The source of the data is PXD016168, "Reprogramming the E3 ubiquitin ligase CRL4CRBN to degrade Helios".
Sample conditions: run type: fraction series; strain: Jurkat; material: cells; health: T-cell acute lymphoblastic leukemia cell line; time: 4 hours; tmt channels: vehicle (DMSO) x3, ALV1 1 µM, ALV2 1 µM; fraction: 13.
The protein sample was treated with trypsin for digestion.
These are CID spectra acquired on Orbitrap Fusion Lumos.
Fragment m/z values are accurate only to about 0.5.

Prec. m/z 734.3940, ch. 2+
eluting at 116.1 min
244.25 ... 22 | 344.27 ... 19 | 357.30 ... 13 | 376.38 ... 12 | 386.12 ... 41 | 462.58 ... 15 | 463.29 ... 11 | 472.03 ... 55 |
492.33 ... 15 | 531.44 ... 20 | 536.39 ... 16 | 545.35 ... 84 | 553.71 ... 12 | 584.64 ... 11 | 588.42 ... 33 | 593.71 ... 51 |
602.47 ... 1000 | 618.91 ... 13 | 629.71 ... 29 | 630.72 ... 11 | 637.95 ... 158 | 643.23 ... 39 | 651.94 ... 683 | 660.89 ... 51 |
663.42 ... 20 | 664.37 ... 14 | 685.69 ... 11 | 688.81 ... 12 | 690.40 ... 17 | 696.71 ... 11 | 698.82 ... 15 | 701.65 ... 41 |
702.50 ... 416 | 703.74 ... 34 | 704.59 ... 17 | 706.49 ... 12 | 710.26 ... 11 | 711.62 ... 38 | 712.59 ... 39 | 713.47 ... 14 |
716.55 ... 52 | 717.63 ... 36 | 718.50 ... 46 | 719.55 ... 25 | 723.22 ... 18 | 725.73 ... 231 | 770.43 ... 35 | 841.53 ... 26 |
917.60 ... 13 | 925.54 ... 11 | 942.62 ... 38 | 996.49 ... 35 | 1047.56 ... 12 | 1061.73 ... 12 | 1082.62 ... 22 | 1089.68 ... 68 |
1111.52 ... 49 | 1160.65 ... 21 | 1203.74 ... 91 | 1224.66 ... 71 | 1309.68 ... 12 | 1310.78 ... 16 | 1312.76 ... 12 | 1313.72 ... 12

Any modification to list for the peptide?
Yes, specifically a TMT 6/10/11-plex tag on the N-terminus.

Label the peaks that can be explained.
b8²⁺	545.35
b9²⁺	602.47
b10²⁺	651.94
p-H2O²⁺	725.73
b5	770.43
b6	841.53
b7	942.62
y10	1082.62
b8	1089.68
b9	1203.74

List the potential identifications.
(+229.16)-RPASEATFNVF [confident]

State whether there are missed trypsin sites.
There are none.

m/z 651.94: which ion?
What appears at m/z 651.94 is b10²⁺, namely the first 10 residues (RPASEATFNV), charge 2+.

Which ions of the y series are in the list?
y10.

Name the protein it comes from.
Unconventional myosin-XVIIIa (MYO18A, Q92614), residues 588 to 598.